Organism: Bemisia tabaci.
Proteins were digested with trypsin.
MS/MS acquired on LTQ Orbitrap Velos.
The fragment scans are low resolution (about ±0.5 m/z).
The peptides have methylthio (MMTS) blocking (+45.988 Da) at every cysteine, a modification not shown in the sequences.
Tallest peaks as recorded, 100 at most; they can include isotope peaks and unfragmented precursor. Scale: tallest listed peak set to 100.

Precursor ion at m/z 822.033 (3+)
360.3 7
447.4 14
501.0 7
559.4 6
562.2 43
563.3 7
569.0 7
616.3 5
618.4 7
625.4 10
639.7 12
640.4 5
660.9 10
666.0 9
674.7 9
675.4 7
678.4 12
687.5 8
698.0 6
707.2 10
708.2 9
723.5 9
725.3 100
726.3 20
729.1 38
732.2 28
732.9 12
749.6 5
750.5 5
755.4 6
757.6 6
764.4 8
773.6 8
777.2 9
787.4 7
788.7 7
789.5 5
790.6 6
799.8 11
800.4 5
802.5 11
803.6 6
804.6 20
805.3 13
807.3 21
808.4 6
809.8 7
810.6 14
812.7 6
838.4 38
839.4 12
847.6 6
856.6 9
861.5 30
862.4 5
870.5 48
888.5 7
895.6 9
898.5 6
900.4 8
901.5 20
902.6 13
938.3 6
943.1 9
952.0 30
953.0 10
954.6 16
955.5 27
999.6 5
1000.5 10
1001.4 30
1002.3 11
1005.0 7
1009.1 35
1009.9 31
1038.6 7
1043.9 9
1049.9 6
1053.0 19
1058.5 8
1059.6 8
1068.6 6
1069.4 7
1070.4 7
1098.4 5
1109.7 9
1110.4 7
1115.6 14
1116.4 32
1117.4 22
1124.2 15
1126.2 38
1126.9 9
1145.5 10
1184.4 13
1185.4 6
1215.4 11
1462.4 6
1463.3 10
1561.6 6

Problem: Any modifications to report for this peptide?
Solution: None.

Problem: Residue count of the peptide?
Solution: 21 residues long.

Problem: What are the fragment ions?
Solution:
y6	725.3
b15++	870.5
y5	562.2
y7	838.4
b17++	1009.1
y9	1116.4
y8	1001.4
b15-H2O++	861.5
b16++	952.0
b13++	732.2
y9 M+1	1117.4
y6 M+1	726.3
b18++	1053.0
b14-NH3++ or b14-H2O++	805.3
y10	1215.4
y8 M+1	1002.3
b20++	1145.5
b11++	625.4
b13-H2O++	723.5
b12-H2O++	666.0
b16-H2O++	943.1
y18++ or b18-H2O++	1043.9
b12++	674.7
b8	900.4
y5 M+1	563.3
b7	787.4
y9-H2O	1098.4
b11-H2O++	616.3

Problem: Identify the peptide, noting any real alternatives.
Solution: IQHSGTYICEAVDYLYDSNAR (prob. 0.99)

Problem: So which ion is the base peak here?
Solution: Ion y6 is the peak at m/z 725.3: the last 6 residues (YDSNAR), charge 1+.

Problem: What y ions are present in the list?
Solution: y5, y6, y7, y8, y9 and y10.